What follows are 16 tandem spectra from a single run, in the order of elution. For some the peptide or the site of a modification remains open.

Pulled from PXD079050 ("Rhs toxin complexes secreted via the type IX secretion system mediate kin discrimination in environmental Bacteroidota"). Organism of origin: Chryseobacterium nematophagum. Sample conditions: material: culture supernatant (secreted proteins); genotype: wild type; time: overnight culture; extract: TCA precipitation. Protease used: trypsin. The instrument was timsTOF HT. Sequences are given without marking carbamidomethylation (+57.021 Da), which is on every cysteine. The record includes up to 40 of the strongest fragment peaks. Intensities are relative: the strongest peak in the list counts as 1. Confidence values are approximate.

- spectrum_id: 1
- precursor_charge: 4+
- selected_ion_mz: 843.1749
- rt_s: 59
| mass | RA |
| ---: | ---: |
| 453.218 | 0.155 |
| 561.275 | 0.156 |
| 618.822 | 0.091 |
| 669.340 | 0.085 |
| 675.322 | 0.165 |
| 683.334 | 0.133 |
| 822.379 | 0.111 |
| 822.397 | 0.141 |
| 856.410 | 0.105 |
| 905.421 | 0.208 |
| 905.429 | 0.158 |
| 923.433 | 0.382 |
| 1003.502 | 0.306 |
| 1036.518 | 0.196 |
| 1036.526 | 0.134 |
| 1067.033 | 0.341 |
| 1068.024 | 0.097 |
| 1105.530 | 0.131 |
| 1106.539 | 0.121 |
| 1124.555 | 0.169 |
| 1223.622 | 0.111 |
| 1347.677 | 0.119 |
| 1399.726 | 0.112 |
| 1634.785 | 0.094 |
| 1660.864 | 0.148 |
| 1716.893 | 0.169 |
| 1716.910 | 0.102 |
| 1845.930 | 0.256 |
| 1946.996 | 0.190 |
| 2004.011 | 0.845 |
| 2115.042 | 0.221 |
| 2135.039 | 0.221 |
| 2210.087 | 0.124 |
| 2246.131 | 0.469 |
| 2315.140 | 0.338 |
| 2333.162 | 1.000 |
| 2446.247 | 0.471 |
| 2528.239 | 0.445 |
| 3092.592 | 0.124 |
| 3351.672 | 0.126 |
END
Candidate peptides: no confident match
Seems to contain ions of: FREAGNFTISLEGTEGLFSNGQAIYLYDKK (4+, m/z 842.92): b5 561.275, b6 675.322, b8 923.433, b9 1036.518, y12 1399.726, y15 1716.893, y16 1845.930, y17 1946.996, y18 2004.011, y20 2246.131, y21 2333.162, y22 2446.247

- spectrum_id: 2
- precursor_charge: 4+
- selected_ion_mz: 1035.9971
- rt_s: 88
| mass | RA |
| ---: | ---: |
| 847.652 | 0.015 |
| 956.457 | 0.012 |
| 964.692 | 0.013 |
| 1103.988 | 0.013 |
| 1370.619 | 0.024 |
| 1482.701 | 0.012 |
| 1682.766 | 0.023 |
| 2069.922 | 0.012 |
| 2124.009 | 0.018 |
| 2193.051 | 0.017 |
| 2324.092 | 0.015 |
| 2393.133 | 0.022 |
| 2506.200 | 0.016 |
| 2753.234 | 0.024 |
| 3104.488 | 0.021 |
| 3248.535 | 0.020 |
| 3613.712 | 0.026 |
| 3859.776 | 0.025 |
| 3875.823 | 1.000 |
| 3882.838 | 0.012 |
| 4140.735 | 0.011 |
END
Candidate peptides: no peptide assigned

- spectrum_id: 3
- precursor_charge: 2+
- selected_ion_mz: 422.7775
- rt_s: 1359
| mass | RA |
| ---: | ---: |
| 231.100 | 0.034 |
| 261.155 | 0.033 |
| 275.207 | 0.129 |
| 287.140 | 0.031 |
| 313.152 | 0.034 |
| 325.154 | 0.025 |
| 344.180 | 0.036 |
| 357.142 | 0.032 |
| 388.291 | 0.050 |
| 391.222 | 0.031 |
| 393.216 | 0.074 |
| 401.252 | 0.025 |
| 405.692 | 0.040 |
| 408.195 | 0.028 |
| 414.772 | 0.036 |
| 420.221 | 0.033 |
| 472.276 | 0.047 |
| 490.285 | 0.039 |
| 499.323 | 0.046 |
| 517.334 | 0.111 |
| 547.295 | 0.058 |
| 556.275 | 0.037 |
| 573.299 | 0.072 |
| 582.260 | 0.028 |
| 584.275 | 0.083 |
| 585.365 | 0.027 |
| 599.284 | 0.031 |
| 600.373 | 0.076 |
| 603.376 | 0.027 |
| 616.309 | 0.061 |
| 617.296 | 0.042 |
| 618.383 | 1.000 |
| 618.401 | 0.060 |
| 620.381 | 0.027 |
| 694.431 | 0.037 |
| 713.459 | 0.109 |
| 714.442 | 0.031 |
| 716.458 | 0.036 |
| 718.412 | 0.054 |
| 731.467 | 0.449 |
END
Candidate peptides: no reliable match

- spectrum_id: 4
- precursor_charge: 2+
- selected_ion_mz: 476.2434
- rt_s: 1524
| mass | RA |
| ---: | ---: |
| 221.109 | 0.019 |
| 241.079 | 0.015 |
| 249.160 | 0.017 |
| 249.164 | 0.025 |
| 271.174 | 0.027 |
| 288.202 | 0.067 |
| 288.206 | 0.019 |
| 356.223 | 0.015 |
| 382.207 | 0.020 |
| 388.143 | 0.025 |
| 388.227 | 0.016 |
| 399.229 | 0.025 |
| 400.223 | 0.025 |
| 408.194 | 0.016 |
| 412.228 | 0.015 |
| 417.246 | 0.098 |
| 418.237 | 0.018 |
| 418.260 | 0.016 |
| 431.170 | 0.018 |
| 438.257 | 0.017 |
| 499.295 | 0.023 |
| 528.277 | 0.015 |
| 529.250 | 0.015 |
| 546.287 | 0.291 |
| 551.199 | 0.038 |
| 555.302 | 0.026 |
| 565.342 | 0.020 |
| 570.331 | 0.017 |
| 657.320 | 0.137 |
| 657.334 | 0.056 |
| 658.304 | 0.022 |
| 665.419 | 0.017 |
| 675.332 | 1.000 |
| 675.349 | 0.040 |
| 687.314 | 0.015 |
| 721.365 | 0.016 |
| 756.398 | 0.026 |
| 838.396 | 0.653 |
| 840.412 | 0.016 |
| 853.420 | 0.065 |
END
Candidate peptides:
1) LYEEEIR - 98%
Modified residues: none; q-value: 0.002
Fragment ions:
* 249.160 = a2
* 271.174 = y2-NH3
* 288.202 = y2
* 400.223 = y3-NH3
* 417.246 = y3
* 528.277 = y4-H2O
* 546.287 = y4
* 551.199 = int(YEEE)
* 657.320 = y5-H2O
* 658.304 = y5-NH3
* 675.332 = y5
* 838.396 = y6

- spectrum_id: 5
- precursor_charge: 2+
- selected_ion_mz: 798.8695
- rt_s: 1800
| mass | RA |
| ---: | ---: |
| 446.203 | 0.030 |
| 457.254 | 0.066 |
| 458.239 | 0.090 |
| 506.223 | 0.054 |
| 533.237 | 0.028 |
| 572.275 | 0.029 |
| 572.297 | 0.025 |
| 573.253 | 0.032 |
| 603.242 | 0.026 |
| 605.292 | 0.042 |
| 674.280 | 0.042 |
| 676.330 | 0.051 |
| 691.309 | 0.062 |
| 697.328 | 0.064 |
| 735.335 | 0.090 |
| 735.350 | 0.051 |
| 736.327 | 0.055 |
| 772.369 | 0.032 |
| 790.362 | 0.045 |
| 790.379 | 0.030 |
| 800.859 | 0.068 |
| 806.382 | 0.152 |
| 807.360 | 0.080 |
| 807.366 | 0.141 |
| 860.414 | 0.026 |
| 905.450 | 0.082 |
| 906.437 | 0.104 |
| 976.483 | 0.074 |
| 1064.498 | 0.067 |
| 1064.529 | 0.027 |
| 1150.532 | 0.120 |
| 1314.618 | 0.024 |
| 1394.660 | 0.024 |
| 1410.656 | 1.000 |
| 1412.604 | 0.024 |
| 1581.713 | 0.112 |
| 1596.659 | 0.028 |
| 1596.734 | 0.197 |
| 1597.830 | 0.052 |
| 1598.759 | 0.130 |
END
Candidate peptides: no peptide assigned

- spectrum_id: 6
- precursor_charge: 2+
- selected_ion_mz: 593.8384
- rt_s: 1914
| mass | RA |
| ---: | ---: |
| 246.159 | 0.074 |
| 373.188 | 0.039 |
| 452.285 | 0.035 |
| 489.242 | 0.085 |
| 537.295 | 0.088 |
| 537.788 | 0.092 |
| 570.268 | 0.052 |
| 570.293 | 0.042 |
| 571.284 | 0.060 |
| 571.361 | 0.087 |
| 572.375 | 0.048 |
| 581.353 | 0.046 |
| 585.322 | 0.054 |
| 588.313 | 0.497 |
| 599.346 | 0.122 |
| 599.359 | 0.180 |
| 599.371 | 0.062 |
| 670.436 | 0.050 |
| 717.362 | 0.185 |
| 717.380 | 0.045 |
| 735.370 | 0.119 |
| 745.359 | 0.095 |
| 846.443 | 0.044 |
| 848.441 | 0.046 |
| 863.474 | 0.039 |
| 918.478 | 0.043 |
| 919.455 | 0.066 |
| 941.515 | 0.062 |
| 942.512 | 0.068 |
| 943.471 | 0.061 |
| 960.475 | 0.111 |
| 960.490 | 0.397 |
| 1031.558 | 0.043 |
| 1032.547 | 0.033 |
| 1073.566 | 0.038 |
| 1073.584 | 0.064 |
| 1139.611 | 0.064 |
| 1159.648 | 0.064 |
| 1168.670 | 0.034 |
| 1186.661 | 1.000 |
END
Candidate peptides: none found

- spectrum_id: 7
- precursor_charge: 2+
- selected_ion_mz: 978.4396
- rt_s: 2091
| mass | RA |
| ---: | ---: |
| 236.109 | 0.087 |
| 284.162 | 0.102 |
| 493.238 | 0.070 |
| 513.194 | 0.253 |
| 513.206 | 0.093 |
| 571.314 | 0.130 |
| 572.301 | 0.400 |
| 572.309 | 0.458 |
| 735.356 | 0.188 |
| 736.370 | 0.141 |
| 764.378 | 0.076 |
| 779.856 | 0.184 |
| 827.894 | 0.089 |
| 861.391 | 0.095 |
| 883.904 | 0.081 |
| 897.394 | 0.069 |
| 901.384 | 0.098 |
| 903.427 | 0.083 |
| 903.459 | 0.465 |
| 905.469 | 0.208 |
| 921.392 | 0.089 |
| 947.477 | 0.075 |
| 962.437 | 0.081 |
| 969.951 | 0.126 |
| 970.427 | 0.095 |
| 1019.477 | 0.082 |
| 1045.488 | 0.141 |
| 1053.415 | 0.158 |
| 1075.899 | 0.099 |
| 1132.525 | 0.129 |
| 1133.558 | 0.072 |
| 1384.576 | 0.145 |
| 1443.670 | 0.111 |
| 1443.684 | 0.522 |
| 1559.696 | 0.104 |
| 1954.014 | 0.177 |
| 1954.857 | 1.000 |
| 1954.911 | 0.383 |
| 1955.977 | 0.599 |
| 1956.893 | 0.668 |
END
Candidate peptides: no peptide assigned

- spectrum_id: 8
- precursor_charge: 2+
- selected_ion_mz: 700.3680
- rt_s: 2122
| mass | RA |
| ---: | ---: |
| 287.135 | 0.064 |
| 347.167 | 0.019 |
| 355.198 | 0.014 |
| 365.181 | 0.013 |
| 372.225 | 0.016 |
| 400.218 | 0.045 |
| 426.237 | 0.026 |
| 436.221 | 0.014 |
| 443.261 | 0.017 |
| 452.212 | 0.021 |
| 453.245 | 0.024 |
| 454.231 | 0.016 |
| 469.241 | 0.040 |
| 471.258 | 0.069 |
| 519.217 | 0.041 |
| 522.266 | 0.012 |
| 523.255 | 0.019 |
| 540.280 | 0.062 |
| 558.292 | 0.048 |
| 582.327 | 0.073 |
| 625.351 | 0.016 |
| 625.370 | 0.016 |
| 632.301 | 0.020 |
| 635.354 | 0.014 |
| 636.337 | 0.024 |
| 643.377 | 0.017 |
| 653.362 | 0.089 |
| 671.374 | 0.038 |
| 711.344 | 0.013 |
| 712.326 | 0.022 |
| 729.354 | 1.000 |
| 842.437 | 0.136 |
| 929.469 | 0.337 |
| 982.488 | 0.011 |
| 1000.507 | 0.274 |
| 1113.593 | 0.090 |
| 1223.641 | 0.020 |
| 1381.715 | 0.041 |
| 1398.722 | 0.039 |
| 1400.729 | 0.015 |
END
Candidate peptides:
1) TGQLASIPIGDNGR at M+1 - 85%
2) none of these - 15%
Modified residues: none
Fragment ions:
* 287.135 = b3
* 372.225 = a4
* 400.218 = b4
* 443.261 = a5
* 453.245 = b5-H2O
* 454.231 = b5-NH3
* 471.258 = b5
* 540.280 = b6-H2O
* 558.292 = b6
* 643.377 = a7
* 653.362 = b7-H2O
* 671.374 = b7
* 711.344 = y7-NH3
* 982.488 = y10-NH3
* 1223.641 = y12-NH3

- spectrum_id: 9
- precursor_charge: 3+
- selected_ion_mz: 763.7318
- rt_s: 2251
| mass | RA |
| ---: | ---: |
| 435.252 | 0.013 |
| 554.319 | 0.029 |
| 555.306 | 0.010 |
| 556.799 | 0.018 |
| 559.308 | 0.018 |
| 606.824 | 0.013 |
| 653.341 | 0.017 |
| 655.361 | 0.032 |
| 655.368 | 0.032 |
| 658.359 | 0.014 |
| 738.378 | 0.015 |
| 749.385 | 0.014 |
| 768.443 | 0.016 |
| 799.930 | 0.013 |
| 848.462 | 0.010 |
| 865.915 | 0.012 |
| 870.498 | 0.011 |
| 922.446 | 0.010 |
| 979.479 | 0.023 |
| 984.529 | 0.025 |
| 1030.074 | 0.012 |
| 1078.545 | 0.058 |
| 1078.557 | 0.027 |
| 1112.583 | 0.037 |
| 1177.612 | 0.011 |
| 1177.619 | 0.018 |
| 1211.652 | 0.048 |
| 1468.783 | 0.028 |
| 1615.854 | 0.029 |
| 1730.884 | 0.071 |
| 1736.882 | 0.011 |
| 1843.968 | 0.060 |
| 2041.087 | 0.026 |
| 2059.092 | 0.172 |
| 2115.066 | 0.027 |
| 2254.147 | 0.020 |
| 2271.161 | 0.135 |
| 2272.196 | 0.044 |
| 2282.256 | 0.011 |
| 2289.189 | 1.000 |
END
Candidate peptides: no reliable match

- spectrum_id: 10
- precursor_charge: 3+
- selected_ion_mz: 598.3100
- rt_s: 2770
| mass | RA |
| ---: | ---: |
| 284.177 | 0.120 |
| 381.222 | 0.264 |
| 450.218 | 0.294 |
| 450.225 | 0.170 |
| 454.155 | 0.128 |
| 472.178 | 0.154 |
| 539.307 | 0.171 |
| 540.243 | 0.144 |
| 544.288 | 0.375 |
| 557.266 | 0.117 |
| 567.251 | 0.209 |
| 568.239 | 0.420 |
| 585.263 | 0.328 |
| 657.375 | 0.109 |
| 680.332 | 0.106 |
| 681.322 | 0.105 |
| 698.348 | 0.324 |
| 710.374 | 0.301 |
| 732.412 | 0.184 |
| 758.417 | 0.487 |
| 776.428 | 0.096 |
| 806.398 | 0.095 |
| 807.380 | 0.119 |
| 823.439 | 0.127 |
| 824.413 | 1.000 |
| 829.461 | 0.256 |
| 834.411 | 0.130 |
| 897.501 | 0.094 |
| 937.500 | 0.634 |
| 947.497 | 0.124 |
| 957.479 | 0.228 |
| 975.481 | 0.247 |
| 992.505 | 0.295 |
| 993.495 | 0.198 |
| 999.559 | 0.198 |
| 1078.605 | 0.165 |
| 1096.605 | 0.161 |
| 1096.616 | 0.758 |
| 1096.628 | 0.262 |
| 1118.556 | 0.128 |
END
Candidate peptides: unidentified
Seems to contain ions of: QNNNLIPGIATLYPHK (3+, m/z 598.33): y3 381.222, y4 544.288, y5 657.375, y6 758.417, y7 829.461, y9 999.559, y10 1096.616

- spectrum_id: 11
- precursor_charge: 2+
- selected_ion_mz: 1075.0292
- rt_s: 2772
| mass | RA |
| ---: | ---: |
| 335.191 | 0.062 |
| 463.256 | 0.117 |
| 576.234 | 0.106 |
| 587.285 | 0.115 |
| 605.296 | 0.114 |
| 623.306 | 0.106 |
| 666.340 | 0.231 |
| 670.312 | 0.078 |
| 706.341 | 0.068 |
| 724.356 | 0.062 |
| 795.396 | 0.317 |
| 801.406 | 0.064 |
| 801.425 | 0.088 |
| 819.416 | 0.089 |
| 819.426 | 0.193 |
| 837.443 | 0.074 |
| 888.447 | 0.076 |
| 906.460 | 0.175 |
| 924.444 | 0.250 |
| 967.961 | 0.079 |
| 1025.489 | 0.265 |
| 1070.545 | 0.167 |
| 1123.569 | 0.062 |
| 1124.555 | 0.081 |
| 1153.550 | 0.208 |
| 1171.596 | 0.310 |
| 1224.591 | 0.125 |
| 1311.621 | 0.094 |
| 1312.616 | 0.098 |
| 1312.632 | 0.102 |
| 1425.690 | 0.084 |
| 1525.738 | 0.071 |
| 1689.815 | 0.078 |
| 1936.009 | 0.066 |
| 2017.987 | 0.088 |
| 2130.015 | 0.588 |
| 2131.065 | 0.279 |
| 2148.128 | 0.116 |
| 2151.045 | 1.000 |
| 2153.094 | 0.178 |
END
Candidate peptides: unidentified
Seems to contain ions of: LTSGTYTLSAQTEQGFQSTK (2+, m/z 1074.53): y3 335.191, b6 623.306, b7 724.356, y7 795.396, y8 924.444, y9 1025.489, b11 1123.569, y10 1153.550, y11 1224.591, y12 1311.621

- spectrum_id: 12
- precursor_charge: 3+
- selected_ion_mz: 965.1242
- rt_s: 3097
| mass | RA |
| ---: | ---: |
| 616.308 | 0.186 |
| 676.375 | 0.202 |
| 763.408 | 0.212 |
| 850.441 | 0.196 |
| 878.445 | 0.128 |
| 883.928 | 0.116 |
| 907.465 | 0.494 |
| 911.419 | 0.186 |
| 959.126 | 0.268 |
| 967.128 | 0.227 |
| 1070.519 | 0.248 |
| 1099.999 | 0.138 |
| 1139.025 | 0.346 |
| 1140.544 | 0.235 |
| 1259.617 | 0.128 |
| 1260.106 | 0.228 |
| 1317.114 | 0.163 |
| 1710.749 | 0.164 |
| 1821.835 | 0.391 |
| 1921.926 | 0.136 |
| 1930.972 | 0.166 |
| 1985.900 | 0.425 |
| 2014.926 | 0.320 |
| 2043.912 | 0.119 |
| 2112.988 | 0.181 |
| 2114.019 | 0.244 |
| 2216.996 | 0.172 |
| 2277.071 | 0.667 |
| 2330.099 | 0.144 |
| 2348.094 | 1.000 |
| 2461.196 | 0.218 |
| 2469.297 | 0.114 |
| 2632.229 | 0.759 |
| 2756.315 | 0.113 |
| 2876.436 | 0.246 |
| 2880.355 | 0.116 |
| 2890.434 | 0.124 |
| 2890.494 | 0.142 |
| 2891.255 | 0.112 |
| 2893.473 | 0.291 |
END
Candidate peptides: not identified
Seems to contain ions of: M(+15.99)LNGLAYVSYHTNDNLYGSSPYGALR (3+, m/z 964.79): b6 616.308, y6 676.375, y7 763.408, y8 850.441, b8 878.445, y9 907.465, b17 1985.900, y18 2014.926, b20 2216.996, y20 2277.071, y21 2348.094, y24 2632.229

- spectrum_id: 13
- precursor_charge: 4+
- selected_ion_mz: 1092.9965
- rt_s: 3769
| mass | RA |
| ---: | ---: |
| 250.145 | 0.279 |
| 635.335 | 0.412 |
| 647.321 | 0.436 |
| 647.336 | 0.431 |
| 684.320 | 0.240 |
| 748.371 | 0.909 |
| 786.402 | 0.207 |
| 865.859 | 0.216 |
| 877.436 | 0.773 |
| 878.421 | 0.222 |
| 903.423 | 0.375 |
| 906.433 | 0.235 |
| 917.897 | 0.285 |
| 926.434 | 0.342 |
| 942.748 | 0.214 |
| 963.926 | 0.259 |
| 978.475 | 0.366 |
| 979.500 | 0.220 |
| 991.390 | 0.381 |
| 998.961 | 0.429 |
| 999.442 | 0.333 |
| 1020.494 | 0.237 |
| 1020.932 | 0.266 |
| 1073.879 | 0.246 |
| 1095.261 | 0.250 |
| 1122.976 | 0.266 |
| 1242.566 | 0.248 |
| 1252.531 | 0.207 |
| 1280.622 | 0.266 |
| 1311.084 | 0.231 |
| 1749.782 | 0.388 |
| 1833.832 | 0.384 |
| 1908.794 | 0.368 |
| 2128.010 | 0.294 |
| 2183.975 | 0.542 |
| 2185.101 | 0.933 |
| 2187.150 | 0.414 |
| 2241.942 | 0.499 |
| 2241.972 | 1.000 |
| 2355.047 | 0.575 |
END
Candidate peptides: no reliable match

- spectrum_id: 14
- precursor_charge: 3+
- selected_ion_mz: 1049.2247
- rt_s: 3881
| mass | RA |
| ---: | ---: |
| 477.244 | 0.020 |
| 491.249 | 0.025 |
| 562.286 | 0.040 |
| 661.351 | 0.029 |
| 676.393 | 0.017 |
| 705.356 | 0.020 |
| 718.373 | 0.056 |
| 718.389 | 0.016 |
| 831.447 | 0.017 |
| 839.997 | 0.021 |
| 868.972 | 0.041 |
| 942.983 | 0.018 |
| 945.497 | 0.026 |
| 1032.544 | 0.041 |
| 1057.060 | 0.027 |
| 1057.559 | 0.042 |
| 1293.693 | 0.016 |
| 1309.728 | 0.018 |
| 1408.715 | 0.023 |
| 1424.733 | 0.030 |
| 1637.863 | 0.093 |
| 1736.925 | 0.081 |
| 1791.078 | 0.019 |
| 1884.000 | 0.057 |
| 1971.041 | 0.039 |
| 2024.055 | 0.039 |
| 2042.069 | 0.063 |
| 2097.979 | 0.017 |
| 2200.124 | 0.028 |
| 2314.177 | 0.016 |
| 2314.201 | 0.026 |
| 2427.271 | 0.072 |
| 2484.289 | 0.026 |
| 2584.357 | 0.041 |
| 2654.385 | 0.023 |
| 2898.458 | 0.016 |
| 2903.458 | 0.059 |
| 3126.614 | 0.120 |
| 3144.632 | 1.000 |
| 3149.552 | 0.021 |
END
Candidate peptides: no peptide assigned
Seems to contain ions of: IKPSTVHSAFQIDNVVFSAASNLGVADQTK (3+, m/z 1048.89): y4 491.249, y5 562.286, y6 661.351, y7 718.373, y9 945.497, b12 1309.728, y14 1408.715, b15 1637.863, b16 1736.925, b17 1884.000, b18 1971.041, b19 2042.069, b22 2314.177, b23 2427.271, b24 2484.289, b26 2654.385, y28 2903.458

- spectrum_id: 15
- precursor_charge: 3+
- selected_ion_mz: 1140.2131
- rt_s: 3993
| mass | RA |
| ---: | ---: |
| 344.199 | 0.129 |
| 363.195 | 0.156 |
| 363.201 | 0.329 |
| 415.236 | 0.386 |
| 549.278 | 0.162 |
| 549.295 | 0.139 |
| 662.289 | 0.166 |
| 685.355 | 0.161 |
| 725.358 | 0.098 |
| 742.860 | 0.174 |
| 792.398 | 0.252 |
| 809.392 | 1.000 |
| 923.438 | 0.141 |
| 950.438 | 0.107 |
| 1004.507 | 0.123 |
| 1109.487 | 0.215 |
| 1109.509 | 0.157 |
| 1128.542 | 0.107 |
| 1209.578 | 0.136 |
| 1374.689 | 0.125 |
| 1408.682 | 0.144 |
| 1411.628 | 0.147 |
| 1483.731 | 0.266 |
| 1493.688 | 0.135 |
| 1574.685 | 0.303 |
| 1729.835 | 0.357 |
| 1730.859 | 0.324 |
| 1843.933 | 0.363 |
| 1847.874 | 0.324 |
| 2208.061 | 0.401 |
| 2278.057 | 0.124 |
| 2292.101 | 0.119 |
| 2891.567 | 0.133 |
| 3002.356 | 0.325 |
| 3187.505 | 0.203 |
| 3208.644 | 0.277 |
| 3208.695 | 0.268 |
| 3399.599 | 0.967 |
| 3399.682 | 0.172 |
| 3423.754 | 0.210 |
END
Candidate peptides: unknown
Seems to contain ions of: VMLAPNGGNTIADFTVELYNSTGENPYWTSR (3+, m/z 1139.88): b3 344.199, y3 363.201, b4 415.236, y4 549.278, y6 809.392, y7 923.438, y12 1411.628, y13 1574.685, b18 1843.933, b21 2208.061, y29 3187.505

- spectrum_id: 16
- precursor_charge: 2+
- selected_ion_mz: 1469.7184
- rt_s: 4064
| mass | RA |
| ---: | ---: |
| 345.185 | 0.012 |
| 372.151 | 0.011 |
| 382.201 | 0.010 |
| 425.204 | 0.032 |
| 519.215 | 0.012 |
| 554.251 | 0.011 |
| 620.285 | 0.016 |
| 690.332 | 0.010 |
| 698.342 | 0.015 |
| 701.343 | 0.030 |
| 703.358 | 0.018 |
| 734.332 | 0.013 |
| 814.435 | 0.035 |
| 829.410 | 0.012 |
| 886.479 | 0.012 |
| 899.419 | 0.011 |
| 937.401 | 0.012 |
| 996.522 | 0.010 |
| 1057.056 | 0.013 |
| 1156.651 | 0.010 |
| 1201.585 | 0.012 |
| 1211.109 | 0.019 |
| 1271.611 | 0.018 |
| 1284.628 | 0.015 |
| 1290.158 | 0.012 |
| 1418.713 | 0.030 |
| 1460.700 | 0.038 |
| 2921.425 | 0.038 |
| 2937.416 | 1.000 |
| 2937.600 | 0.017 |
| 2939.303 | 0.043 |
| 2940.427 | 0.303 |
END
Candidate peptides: no reliable match